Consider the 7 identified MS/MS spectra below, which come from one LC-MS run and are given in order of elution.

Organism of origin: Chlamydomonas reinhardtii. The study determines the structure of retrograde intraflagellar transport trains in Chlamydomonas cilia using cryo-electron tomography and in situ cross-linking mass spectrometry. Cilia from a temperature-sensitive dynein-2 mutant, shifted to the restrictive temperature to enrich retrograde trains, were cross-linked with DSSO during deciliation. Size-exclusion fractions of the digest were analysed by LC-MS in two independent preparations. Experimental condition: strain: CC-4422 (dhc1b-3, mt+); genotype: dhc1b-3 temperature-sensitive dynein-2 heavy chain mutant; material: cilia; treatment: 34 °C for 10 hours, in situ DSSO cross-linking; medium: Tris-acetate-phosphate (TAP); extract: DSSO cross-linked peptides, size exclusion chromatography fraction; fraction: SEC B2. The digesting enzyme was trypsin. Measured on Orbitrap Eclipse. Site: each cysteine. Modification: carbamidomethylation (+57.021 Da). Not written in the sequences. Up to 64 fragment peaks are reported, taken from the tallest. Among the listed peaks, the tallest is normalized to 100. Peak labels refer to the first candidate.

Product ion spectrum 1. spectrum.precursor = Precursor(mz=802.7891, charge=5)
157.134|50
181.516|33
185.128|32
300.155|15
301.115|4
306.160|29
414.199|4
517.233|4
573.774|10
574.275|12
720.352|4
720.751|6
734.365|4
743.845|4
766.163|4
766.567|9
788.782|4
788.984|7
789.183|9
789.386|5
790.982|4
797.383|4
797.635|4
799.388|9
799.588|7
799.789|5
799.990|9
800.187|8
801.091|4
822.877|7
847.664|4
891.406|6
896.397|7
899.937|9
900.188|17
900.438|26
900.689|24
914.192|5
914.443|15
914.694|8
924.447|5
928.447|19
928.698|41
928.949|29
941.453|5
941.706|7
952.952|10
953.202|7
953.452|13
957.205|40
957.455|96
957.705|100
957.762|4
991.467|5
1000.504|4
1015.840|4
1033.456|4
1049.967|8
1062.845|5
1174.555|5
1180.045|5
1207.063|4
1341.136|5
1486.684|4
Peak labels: 306.160 -> y(2), 896.397 -> y(7), 1033.456 -> y(8), 517.233 -> y(8)++, 573.774 -> y(9)++, 1486.684 -> y(12), 743.845 -> y(12)++, 822.877 -> y(14)++, 891.406 -> y(15)++, 1049.967 -> y(18)++, 1180.045 -> y(20)++, 185.128 -> b(2), 300.155 -> b(3), 414.199 -> b(5), 157.134 -> a(2), 799.388 -> precursor-NH3^5, 574.275 -> y(9)++ 13C, 799.588 -> precursor-NH3^5 13C, 799.789 -> precursor-NH3^5 13C2, 799.990 -> precursor-NH3^5 13C3
Best hit: ALDGGPNSLTLHQAYIFLTSEHSAPQDLHLSM(+15.99)QDMR
Certainty: 90%
Matched intensity: 27% | Source protein: Uncharacterized protein (CHLRE_10g440550v5, A0A2K3DAH4) | Protein's organism: Chlamydomonas reinhardtii | Neutral mass: 4008.909 Da | Residues the ladder does not order: A1-L2, P6-I16, F17-L18, T19-E21, S23-A24, P25-D27, L30-D34, M35-R36

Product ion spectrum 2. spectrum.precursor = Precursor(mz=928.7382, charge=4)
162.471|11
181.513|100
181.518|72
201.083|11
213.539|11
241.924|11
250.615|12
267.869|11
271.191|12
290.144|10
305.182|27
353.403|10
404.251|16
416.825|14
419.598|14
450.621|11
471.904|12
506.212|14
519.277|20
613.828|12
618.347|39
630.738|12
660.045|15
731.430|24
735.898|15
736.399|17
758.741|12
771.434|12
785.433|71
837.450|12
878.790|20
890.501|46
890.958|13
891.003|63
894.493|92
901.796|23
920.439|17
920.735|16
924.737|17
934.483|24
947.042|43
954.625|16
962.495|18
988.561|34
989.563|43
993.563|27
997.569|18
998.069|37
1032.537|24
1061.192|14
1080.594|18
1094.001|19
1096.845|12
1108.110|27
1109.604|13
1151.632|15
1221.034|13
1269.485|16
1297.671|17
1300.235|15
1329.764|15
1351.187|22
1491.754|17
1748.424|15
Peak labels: 305.182 -> y(3), 404.251 -> y(4), 519.277 -> y(5), 618.347 -> y(6), 731.430 -> y(7), 894.493 -> y(8), 993.563 -> y(9), 1080.594 -> y(10), 735.898 -> b(13)++, 785.433 -> b(14)++, 890.501 -> b(16)++, 947.042 -> b(17)++, 997.569 -> b(18)++, 988.561 -> b(18)-H2O++, 1351.187 -> b(25)-H2O++, 736.399 -> b(13)++ 13C, 891.003 -> b(16)++ 13C, 998.069 -> b(18)++ 13C
Best hit: LRPAICPLSPIHDVPIITYGSDDTSVYIVDVSAK
Certainty: 90%
Matched intensity: 42% | Source protein: Uncharacterized protein (CHLRE_06g278205v5, A0A2K3DP48) | Protein's organism: Chlamydomonas reinhardtii | Neutral mass: 3710.924 Da | Residues the ladder does not order: L1-D13, P15-I16, Y19-T24, S32-K34

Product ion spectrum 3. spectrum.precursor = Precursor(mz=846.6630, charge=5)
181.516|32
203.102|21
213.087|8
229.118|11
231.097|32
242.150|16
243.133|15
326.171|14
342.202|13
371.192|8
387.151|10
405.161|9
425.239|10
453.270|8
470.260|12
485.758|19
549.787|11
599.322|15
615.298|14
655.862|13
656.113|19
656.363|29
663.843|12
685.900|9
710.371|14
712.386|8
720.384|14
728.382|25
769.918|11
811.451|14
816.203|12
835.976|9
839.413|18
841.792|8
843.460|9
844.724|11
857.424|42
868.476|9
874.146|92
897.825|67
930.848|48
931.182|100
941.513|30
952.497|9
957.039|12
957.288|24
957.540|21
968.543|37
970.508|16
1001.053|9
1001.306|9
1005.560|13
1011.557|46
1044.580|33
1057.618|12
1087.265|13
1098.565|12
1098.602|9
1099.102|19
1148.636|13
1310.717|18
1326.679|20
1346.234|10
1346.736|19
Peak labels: 1057.618 -> y(9), 685.900 -> y(13)++, 941.513 -> y(18)++, 1005.560 -> y(19)++, 1098.602 -> y(20)++, 841.792 -> y(23)+++, 1310.717 -> y(24)++, 874.146 -> y(24)+++, 1346.234 -> y(25)++, 897.825 -> y(25)+++, 930.848 -> y(26)+++, 968.543 -> y(27)+++, 1011.557 -> y(28)+++, 1044.580 -> y(29)+++, 1087.265 -> y(30)+++, 231.097 -> b(2), 405.161 -> b(4), 615.298 -> b(6), 728.382 -> b(7), 857.424 -> b(8), 970.508 -> b(9), 1098.565 -> b(10), 1326.679 -> b(12), 213.087 -> b(2)-H2O, 387.151 -> b(4)-H2O, 710.371 -> b(7)-H2O, 839.413 -> b(8)-H2O, 952.497 -> b(9)-H2O, 203.102 -> a(2), 229.118 -> int. VE, 242.150 -> int. IQ, 243.133 -> int. LE, 326.171 -> int. PDI, 342.202 -> int. VEL, 371.192 -> int. EIQ, 425.239 -> int. PDIV, 453.270 -> int. PLLE, 470.260 -> int. EIQV, 931.182 -> y(26)+++ 13C, 1099.102 -> y(20)++ 13C, 1346.736 -> y(25)++ 13C
Best hit: TESSPLLEIQVELVAPDIVWKPDLGEGGAKPGLRDMIKK
Certainty: 90%
Matched intensity: 74% | Neutral mass: 4228.279 Da | Residues the ladder does not order: T1-E2, P5-L6, D17-V19, P22-E26, G27-K30, P31-K39

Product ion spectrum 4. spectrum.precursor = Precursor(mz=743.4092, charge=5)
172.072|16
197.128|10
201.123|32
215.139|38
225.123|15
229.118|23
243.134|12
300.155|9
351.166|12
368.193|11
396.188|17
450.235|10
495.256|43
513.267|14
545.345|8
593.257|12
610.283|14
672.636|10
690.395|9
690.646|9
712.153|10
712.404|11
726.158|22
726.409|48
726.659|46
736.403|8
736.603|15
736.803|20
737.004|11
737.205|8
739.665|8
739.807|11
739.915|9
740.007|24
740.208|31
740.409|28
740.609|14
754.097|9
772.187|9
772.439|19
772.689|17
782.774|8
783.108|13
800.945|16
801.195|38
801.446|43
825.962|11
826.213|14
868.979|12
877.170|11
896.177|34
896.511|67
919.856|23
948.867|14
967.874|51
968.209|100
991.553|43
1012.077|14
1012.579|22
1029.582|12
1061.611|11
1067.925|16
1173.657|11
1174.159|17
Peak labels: 545.345 -> y(4), 1012.077 -> y(17)++, 1061.611 -> y(18)++, 1173.657 -> y(20)++, 782.774 -> y(20)+++, 877.170 -> y(23)+++, 896.177 -> y(24)+++, 919.856 -> y(25)+++, 948.867 -> y(26)+++, 967.874 -> y(27)+++, 991.553 -> y(28)+++, 243.134 -> b(2), 300.155 -> b(3), 513.267 -> b(5), 225.123 -> b(2)-H2O, 396.188 -> b(4)-H2O, 495.256 -> b(5)-H2O, 610.283 -> b(6)-H2O, 215.139 -> a(2), 739.807 -> precursor-H2O^5, 740.007 -> precursor-NH3^5, 740.208 -> precursor-NH3^5 13C, 740.409 -> precursor-NH3^5 13C2, 740.609 -> precursor-NH3^5 13C3, 783.108 -> y(20)+++ 13C, 896.511 -> y(24)+++ 13C, 968.209 -> y(27)+++ 13C, 1012.579 -> y(17)++ 13C, 1174.159 -> y(20)++ 13C
Best hit: ELGNVDLAGSAGGLLSHVSGQLLLRPFTLHDVWLK
Certainty: 90%
Matched intensity: 55% | Source protein: Cilia- and flagella-associated protein 46 (CFAP46, A8ICS9) | Protein's organism: Chlamydomonas reinhardtii | Neutral mass: 3712.010 Da | Residues the ladder does not order: E1-L2, N4-V5, D6-L7, G13-L15, S16-H17, S19-D31, V32-K35

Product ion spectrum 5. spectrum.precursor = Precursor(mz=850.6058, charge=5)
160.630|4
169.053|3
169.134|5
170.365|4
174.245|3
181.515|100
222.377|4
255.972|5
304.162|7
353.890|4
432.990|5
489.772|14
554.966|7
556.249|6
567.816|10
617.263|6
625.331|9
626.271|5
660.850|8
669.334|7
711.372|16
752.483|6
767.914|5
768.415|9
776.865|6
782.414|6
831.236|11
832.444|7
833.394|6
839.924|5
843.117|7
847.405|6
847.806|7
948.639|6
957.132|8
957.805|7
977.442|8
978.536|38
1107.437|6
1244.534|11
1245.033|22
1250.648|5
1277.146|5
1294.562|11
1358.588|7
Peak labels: 304.162 -> y(2), 556.249 -> y(4), 669.334 -> y(5), 782.414 -> y(6), 978.536 -> y(8), 489.772 -> y(8)++, 567.816 -> y(10)++, 625.331 -> y(11)++, 660.850 -> y(12)++, 711.372 -> y(13)++, 767.914 -> y(14)++, 554.966 -> y(15)+++, 1244.534 -> b(23)++, 977.442 -> b(9)-H2O, 768.415 -> y(14)++ 13C, 1245.033 -> b(23)++ 13C
Best hit: APENTFTSFDSALDAGFSHFETDVQLTADGVPVILHDER
Certainty: 90%
Matched intensity: 41% | Source protein: glycerophosphodiester phosphodiesterase (CHLRE_02g113050v5, A8I313) | Protein's organism: Chlamydomonas reinhardtii | Neutral mass: 4247.993 Da | Residues the ladder does not order: A1-D23, G30-V31, P32-V33, H36-D37, E38-R39

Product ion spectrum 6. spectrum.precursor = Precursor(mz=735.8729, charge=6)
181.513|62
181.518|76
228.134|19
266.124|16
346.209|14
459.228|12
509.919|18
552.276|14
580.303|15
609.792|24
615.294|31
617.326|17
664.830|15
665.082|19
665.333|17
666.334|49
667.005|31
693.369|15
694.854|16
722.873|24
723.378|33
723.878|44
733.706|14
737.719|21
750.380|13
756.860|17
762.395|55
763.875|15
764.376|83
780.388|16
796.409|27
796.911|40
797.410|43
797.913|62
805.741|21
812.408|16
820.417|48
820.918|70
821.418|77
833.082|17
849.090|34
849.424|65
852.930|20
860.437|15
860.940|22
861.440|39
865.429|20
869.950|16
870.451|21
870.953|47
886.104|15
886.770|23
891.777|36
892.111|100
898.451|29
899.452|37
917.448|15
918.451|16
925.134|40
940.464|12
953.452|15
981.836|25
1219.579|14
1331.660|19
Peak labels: 346.209 -> y(3), 617.326 -> y(6), 780.388 -> y(7), 917.448 -> y(8), 459.228 -> y(8)++, 552.276 -> y(10)++, 609.792 -> y(11)++, 1331.660 -> y(12), 666.334 -> y(12)++, 722.873 -> y(13)++, 796.409 -> y(14)++, 860.437 -> y(15)++, 805.741 -> y(21)+++, 266.124 -> b(2), 763.875 -> b(13)++, 820.417 -> b(14)++, 869.950 -> b(15)++, 580.303 -> b(15)+++, 940.464 -> b(24)+++, 860.940 -> b(15)-H2O++, 861.440 -> b(15)-NH3++, 693.369 -> int. PRDPVQ, 723.378 -> y(13)++ 13C, 723.878 -> y(13)++ 13C2, 796.911 -> y(14)++ 13C, 797.410 -> y(14)++ 13C2, 797.913 -> y(14)++ 13C3, 820.918 -> b(14)++ 13C, 821.418 -> b(14)++ 13C2, 870.451 -> b(15)++ 13C, 918.451 -> y(8) 13C
Best hit: HQLDKLFGECLQGLVQEMPRDPVQFIIDSVHYGVDQAK
Certainty: 90%
Matched intensity: 45% | Source protein: EF-hand domain-containing protein (CHLRE_01g034550v5, A0A2K3E6Z0) | Protein's organism: Chlamydomonas reinhardtii | Neutral mass: 4409.194 Da | Residues the ladder does not order: H1-Q2, L3-G13, Q16-E17, M18-V23, S29-V30, G33-D35, Q36-K38

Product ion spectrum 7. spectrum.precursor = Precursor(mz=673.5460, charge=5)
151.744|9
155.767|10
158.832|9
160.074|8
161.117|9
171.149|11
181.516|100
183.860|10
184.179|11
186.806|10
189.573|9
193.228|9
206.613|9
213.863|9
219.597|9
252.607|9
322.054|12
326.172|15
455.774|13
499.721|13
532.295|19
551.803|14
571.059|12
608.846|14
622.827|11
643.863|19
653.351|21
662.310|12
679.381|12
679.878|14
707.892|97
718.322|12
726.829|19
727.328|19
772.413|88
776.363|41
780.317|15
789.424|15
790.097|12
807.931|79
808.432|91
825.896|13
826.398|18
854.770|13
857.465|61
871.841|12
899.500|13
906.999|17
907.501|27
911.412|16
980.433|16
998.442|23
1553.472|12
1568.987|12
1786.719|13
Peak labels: 532.295 -> y(5), 551.803 -> y(11)++, 643.863 -> y(13)++, 679.381 -> y(14)++, 707.892 -> y(15)++, 772.413 -> y(16)++, 807.931 -> y(17)++, 857.465 -> y(18)++, 906.999 -> y(19)++, 789.424 -> y(24)+++, 911.412 -> b(8), 998.442 -> b(9), 499.721 -> b(9)++, 662.310 -> b(12)++, 726.829 -> b(13)++, 776.363 -> b(14)++, 825.896 -> b(15)++, 780.317 -> b(7)-H2O, 980.433 -> b(9)-H2O, 326.172 -> int. PLD, 653.351 -> int. PLDEVV, 679.878 -> y(14)++ 13C, 727.328 -> b(13)++ 13C, 808.432 -> y(17)++ 13C, 826.398 -> b(15)++ 13C, 907.501 -> y(19)++ 13C
Best hit: EDSHSLELSPLDEVVVAEGAALSALLADSGGRR
Certainty: 90%
Matched intensity: 66% | Neutral mass: 3362.694 Da | Residues the ladder does not order: E1-L8, P10-D12, A21-L22, S23-D28, S29-R33